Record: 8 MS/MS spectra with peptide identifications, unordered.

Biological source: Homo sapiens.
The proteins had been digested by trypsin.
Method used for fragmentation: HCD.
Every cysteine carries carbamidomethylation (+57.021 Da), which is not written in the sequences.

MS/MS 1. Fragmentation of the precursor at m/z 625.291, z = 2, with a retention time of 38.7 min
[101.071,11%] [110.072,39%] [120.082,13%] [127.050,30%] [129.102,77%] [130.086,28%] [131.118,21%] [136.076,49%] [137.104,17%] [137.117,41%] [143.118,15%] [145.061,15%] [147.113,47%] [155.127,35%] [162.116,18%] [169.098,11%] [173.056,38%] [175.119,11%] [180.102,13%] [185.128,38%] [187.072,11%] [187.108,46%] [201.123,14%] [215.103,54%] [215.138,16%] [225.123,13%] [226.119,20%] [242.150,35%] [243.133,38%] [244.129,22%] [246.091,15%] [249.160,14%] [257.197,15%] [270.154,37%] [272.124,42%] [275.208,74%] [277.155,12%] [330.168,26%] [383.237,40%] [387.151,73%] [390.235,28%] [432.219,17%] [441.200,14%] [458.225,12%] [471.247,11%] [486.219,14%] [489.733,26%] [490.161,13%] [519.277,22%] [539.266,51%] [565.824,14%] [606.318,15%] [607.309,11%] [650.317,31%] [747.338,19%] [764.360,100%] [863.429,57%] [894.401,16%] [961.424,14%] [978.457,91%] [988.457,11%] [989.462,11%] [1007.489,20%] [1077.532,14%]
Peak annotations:
147.11,y1+ +K
275.21,y2+ +K
390.24,y3+ +D
519.28,y4+ +E
650.32,y5+ +M
764.36,y6+ +N
863.43,y7+ +V
432.22,y7++
978.46,y8+ +D
489.73,y8++
1077.53,y9+ +V
539.27,y9++
173.06,b2+ +GD
272.12,b3+ +V
387.15,b4+ +D
486.22,b5+ +V
129.10,y1-H2O+
130.09,y1-NH3+
257.20,y2-H2O+
747.34,y6-NH3+
961.42,y8-NH3+
145.06,a2+
244.13,a3+
458.23,a5+
187.11,internal DV-CO
215.10,internal DV
246.09,internal NM
490.16,internal NMED
Putative IDs: {"GDVDVNMEDKK": "confident, 99%"}
Matched intensity: 58% | Bond coverage: 9 of 10

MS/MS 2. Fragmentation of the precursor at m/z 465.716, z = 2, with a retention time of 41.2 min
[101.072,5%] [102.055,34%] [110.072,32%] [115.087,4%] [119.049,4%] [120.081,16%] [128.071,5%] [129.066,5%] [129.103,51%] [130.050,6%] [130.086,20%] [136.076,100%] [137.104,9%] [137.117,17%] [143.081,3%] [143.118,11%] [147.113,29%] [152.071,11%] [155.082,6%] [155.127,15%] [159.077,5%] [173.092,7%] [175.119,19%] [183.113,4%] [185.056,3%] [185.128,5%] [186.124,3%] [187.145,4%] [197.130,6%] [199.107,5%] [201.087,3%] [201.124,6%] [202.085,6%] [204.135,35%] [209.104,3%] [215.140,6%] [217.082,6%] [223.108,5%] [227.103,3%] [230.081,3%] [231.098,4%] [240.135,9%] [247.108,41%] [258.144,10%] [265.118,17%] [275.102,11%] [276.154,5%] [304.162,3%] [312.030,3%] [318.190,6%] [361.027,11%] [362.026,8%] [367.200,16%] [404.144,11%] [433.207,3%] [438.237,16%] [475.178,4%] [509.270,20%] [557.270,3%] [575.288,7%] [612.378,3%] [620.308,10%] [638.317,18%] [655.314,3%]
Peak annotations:
147.11,y1+ +K
204.14,y2+ +G
367.20,y3+ +Y
438.24,y4+ +A
509.27,y5+ +A
638.32,y6+ +Q[Deamidated]
129.10,y1-H2O+
130.09,y1-NH3+
186.12,y2-H2O+
275.10,b2-H2O+
404.14,b3-H2O+
475.18,b4-H2O+
102.06,a1+
265.12,a2+
115.09,internal AA-CO
143.08,internal AA
173.09,internal Q[Deamidated]A-CO
201.09,internal Q[Deamidated]A
136.08,immonium Y
Putative IDs: {"EYQ[Deamidated]AAYGK": "confident, 99%"}
Matched intensity: 53% | Bond coverage: 6 of 7

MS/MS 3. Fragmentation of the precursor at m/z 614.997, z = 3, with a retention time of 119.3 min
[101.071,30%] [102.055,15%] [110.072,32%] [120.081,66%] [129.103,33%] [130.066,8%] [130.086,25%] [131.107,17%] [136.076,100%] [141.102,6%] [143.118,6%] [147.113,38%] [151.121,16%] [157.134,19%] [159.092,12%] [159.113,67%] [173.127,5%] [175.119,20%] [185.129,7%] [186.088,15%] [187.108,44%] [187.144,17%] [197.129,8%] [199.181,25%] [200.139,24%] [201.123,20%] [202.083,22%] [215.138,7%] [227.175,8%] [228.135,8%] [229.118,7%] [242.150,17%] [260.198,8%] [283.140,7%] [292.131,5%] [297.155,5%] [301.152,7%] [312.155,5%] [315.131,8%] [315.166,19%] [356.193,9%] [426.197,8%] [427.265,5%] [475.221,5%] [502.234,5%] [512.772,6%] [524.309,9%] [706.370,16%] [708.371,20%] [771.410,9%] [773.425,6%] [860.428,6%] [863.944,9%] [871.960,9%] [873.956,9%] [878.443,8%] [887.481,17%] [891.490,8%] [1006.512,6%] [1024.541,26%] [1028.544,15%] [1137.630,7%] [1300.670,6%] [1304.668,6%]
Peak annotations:
147.11,y1+ +K
260.20,y2+ +I
524.31,y4+ +TY
887.48,y7+ +SYL
1024.54,y8+ +H
512.77,y8++
1137.63,y9+ +L
1300.67,y10+ +Y
771.41,y12++ +LQ
871.96,y14++ +SN
187.11,b2+ +VS
301.15,b3+ +N
129.10,y1-H2O+
130.09,y1-NH3+
706.37,y11-NH3++
283.14,b3-H2O+
159.11,a2+
187.14,internal LT-CO
197.13,internal LT-H2O
200.14,internal NL-CO
202.08,internal SN
215.14,internal LT
228.14,internal NL
242.15,internal LQ
292.13,internal QY
297.16,internal SNL-H2O
315.17,internal SNL
356.19,internal NLQ
101.07,immonium Q
110.07,immonium H
136.08,immonium Y
Putative IDs: {"VSNLQYLHSYLTYIK at M+1": "fairly confident, 90%"}
Matched intensity: 61% | Bond coverage: 10 of 14

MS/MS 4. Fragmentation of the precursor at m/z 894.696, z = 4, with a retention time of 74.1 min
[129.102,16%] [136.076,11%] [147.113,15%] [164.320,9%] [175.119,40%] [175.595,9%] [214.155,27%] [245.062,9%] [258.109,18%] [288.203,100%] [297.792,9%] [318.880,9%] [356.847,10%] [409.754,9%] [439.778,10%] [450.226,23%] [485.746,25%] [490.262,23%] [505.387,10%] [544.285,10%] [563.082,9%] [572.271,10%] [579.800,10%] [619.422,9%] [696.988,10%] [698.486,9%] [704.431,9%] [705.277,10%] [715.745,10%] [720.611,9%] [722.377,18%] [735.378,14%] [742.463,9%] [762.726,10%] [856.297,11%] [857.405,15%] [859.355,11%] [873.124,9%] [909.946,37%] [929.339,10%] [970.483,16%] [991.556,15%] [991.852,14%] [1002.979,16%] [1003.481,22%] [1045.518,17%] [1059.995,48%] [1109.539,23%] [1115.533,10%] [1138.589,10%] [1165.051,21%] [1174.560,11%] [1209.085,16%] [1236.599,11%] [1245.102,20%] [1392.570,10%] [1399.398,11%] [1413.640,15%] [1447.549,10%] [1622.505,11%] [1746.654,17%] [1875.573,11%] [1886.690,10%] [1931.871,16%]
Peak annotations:
175.12,y1+ +R
288.20,y2+ +L
490.26,y4+ +SD
1045.52,y9+
722.38,y12++ +LER
909.95,y15++ +PYD
1002.98,y17++ +GE
1060.00,y18++ +N
1109.54,y19++ +V
1209.09,y21++ +AQ
1165.05,y20-NH3++
970.48,b10-H2O+
214.16,a2+
136.08,immonium Y
1003.48,y17++ isotope
Putative IDs: {"QISSTLADTAVAAQVNGEPYDLERPLETDSDLR at M+1": "fairly confident, 90%"}
Matched intensity: 43% | Bond coverage: 10 of 32

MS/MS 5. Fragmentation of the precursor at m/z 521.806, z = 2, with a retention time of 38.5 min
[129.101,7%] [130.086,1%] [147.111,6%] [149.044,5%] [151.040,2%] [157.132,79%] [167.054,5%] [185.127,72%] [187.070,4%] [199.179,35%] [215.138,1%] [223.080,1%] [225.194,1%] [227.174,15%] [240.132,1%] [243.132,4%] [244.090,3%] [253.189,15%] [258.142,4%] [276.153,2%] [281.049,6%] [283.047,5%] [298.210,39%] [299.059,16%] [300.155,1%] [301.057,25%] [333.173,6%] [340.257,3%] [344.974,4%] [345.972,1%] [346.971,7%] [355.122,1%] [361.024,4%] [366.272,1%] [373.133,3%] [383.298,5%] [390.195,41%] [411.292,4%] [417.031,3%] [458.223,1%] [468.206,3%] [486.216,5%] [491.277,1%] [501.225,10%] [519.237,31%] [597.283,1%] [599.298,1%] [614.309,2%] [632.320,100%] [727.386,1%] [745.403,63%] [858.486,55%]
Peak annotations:
147.11,y1+ +K
276.15,y2+ +Q[Deamidated]
333.17,y3+ +G
390.20,y4+ +G
519.24,y5+ +E
632.32,y6+ +L
745.40,y7+ +I
858.49,y8+ +L
185.13,b2+ +AL
298.21,b3+ +L
411.29,b4+ +I
129.10,y1-H2O+
130.09,y1-NH3+
258.14,y2-H2O+
501.23,y5-H2O+
614.31,y6-H2O+
727.39,y7-H2O+
157.13,a2+
383.30,a4+
187.07,internal EG
199.18,internal LL-CO
215.14,internal LE-CO
227.17,internal LL
243.13,internal LE
244.09,internal EGG
300.16,internal LEG
340.26,internal LLI
373.13,internal EGGQ[Deamidated]
Putative IDs: {"ALLILEGGQ[Deamidated]K": "confident, 99%"}
Matched intensity: 84% | Bond coverage: 8 of 9

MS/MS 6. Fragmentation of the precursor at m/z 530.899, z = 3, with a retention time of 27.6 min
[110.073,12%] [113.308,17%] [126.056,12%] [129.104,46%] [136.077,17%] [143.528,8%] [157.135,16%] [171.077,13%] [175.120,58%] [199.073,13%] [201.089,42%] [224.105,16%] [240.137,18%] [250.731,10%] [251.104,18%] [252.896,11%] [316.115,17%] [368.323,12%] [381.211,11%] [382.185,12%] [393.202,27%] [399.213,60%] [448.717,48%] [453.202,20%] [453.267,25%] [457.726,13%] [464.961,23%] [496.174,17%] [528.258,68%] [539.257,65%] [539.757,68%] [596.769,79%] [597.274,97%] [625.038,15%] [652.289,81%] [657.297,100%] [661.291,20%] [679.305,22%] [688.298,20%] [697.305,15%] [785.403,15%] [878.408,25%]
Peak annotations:
175.12,y1+ +R
399.21,y3+ +SH
528.26,y4+ +E
657.30,y5+ +E
785.40,y6+ +K
393.20,y6++
457.73,y7++ +E
539.26,y8++ +Y
596.77,y9++ +D
661.29,y10++ +E
199.07,b2+ +[Gln->pyro-Glu]-QS
382.19,y3-NH3+
448.72,y7-H2O++
652.29,y10-H2O++
688.30,y11-NH3++
496.17,b5-H2O+
171.08,a2+
201.09,internal AE
316.12,internal AED
110.07,immonium H
136.08,immonium Y
539.76,y8++ isotope
597.27,y9++ isotope
Putative IDs: {"[Gln->pyro-Glu]-QSAEDYEKEESHR": "confident, 99%"}
Matched intensity: 74% | Bond coverage: 10 of 12

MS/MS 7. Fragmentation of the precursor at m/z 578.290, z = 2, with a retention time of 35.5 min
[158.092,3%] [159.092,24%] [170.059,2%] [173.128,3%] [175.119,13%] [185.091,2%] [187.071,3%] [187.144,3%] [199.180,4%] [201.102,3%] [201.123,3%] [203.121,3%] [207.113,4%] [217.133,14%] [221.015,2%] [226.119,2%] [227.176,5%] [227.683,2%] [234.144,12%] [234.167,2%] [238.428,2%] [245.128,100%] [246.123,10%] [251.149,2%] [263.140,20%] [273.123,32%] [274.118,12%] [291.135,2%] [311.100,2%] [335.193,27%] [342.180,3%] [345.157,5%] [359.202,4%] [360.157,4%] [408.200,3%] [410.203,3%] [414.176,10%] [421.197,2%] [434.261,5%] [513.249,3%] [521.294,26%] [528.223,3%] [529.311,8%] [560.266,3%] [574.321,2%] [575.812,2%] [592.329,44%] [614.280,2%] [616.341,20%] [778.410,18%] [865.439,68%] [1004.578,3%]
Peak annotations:
234.14,y2+ +SK
335.19,y3+ +T
434.26,y4+ +V
521.29,y5+ +S
592.33,y6+ +A
778.41,y7+ +W
865.44,y8+ +S
291.14,b2+ +[Acetyl]-TF
574.32,y6-H2O+
273.12,b2-H2O+
360.16,b3-H2O+
263.14,a2+
173.13,internal VT-CO
201.12,internal VT
246.12,internal SW-CO
274.12,internal SW
345.16,internal SWA
159.09,immonium W
Putative IDs: {"[Acetyl]-TFSWASVTSK": "confident, 99%"}
Matched intensity: 57% | Bond coverage: 7 of 9

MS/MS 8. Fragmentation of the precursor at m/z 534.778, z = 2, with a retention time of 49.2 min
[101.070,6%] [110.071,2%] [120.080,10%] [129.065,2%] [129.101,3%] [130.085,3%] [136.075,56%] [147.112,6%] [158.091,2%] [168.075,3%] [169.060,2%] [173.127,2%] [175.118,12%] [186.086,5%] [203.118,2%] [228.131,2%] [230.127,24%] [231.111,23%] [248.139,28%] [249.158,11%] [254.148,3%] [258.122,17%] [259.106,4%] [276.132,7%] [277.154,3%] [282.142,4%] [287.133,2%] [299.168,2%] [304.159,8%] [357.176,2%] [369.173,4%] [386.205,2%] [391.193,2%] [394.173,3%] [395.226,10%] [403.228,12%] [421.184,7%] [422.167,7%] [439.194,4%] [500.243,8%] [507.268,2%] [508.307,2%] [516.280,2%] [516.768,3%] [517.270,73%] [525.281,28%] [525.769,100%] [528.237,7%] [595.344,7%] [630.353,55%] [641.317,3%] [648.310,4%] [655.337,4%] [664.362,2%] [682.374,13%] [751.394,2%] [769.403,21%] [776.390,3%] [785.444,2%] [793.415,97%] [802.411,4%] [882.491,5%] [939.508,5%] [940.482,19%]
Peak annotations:
147.11,y1+ +K
395.23,y3+ +FT
508.31,y4+ +I
595.34,y5+ +S
682.37,y6+ +S
769.40,y7+ +S
882.49,y8+ +L
939.51,y9+ +G
186.09,b2+ +QG
299.17,b3+ +L
386.21,b4+ +S
129.10,y1-H2O+
130.09,y1-NH3+
664.36,y6-H2O+
751.39,y7-H2O+
168.08,b2-H2O+
169.06,b2-NH3+
282.14,b3-NH3+
369.17,b4-NH3+
655.34,b7-H2O+
802.41,b8-H2O+
101.07,a1+
158.09,a2+
525.28,precursor-H2O++
525.77,precursor-NH3++
120.08,immonium F
Putative IDs: {"QGLSSSIFTK at M+1": "fairly confident, 90%"}
Matched intensity: 33% | Bond coverage: 8 of 9
Looks chimeric with: QFYINVER, 2+, precursor 534.78. Ions: y1+ 175.12, b2+ 276.13, y2+ 304.16, y3+ 403.23, b3+ 439.19, y4+ 517.27, y5+ 630.35, y6+ 793.42, y7+ 940.48